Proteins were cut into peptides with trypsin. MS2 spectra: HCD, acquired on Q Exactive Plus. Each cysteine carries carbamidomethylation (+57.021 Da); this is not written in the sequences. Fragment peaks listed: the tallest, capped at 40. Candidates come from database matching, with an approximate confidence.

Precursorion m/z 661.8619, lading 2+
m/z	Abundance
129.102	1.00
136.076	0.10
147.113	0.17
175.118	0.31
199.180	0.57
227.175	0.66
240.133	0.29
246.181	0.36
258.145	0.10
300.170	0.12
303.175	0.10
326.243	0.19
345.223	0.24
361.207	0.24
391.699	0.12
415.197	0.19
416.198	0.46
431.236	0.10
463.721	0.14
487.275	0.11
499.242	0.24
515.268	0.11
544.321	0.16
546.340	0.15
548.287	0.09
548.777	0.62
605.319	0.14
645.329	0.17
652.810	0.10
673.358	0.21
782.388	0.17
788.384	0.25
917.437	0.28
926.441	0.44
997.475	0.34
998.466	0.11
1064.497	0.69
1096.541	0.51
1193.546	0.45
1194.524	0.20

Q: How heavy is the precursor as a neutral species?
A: First m/z − 1.00728, then × 2: 1321.709 Da.

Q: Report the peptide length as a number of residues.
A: Residues: 13.

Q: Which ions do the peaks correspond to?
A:
175.118 → y1+ +R
345.223 → y3+ +LG
645.329 → y6+ +AND
782.388 → y7+ +H
391.699 → y7++
926.441 → y9+ +GS
463.721 → y9++
997.475 → y10+ +A
499.242 → y10++
1096.541 → y11+ +V
548.777 → y11++
605.319 → y12++ +I
227.175 → b2+ +II
326.243 → b3+ +V
199.180 → a2+

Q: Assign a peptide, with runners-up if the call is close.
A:
- IIVAGSHANDLGR, confident
Apparently also in the isolation window: KEFEDELQQR (2+), giving b2+ 258.145, y2+ 303.175, y3+ 431.236, y4+ 544.321, y5+ 673.358, y6+ 788.384, y8+ 1064.497, y9+ 1193.546